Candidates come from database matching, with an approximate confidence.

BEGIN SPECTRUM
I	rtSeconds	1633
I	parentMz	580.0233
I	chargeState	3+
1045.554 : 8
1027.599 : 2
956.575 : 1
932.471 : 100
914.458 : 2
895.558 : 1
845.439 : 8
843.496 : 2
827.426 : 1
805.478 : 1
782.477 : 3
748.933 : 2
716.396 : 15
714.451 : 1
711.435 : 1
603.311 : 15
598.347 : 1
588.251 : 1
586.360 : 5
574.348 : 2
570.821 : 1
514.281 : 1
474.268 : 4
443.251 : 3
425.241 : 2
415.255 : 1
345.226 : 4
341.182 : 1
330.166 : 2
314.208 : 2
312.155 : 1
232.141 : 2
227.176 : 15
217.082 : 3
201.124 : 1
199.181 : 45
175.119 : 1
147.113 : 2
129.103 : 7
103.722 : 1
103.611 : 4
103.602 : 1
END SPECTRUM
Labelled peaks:
147.113	y1 +K
586.360	y6
714.451	y7 +K
843.496	y8 +E
956.575	y9 +L
1027.599	y10 +A
748.933	y14^2
805.478	y15^2 +L
598.347	b5
711.435	b6 +L
782.477	b7 +A
895.558	b8 +L
129.103	y1-H2O
201.124	y4-NH3^2
574.348	p-NH3^3
Candidate peptides:
1. KLQDLLALEKPATAVK (90%)
Modifications: none; Molecular formula: C79H140N20O23; Calculated mass: 1737.0400 Da; Error: +4.6 ppm; Bonds covered: 9 of 15; Protein match: Conserved hypothetical archaeal protein (MMP1637, Q6LWR9)
Probable co-eluting peptide: IISEIEEIGR [z=2] - y1 175.119, b2 227.176, y2 232.141, b3 314.208, y3 345.226, b4 443.251, y4 474.268, y5 603.311, y6 716.396, y7 845.439, y8 932.471, y9 1045.554

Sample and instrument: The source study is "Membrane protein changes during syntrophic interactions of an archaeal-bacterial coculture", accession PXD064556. Organisms in this study: Nitratidesulfovibrio vulgaris str. Hildenborough and Methanococcus maripaludis S2. Sample details: treatment: monoculture; material: whole cells; medium: CCMA medium, anaerobic, 37 °C; time: stationary phase. The enzyme used for digestion was trypsin. MS instrument: Orbitrap Exploris 480 | fragmentation: HCD.